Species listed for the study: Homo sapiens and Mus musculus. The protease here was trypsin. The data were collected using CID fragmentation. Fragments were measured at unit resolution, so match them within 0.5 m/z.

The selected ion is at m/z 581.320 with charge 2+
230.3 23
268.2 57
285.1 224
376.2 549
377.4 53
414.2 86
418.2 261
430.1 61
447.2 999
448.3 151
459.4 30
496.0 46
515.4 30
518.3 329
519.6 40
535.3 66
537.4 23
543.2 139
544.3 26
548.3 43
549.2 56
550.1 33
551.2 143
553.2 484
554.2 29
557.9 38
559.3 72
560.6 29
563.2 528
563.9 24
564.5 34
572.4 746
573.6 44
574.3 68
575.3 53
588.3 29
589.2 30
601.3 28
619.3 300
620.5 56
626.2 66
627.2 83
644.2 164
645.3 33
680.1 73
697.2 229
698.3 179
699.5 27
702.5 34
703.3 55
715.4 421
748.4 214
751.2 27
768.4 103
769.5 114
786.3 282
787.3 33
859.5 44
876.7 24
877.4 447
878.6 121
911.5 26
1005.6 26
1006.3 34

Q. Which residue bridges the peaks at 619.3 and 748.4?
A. The peaks are 129.1 apart, matching glutamate (E) with residue mass 129.0.

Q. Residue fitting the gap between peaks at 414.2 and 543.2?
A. gap=129.0; residue=glutamate (E); residue mass=129.0

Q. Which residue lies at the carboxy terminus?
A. K = lysine.

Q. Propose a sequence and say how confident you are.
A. NGIEETAAK(tmt) (0.99)

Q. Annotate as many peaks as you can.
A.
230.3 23 unknown
268.2 57 b(3)-NH3
285.1 224 b(3)
376.2 549 y(1)
377.4 53 y(1) 13C
414.2 86 b(4)
418.2 261 unknown
430.1 61 unknown
447.2 999 y(2)
448.3 151 y(2) 13C
459.4 30 unknown
496.0 46 unknown
515.4 30 unknown
518.3 329 y(3)
519.6 40 unknown
535.3 66 unknown
537.4 23 unknown
543.2 139 b(5)
544.3 26 b(5) 13C
548.3 43 unknown
549.2 56 unknown
550.1 33 unknown
551.2 143 unknown
553.2 484 unknown
554.2 29 unknown
557.9 38 unknown
559.3 72 unknown
560.6 29 unknown
563.2 528 unknown
563.9 24 unknown
564.5 34 unknown
572.4 746 precursor-H2O^2+
573.6 44 unknown
574.3 68 unknown
575.3 53 unknown
588.3 29 unknown
589.2 30 unknown
601.3 28 y(4)-H2O
619.3 300 y(4)
620.5 56 y(4) 13C
626.2 66 b(6)-H2O
627.2 83 b(6)-NH3
644.2 164 b(6)
645.3 33 b(6) 13C
680.1 73 unknown
697.2 229 unknown
698.3 179 unknown
699.5 27 unknown
702.5 34 unknown
703.3 55 unknown
715.4 421 b(7)
748.4 214 y(5)
751.2 27 unknown
768.4 103 b(8)-H2O
769.5 114 unknown
786.3 282 b(8)
787.3 33 b(8) 13C
859.5 44 y(6)-H2O
876.7 24 unknown
877.4 447 y(6)
878.6 121 unknown
911.5 26 unknown
1005.6 26 unknown
1006.3 34 unknown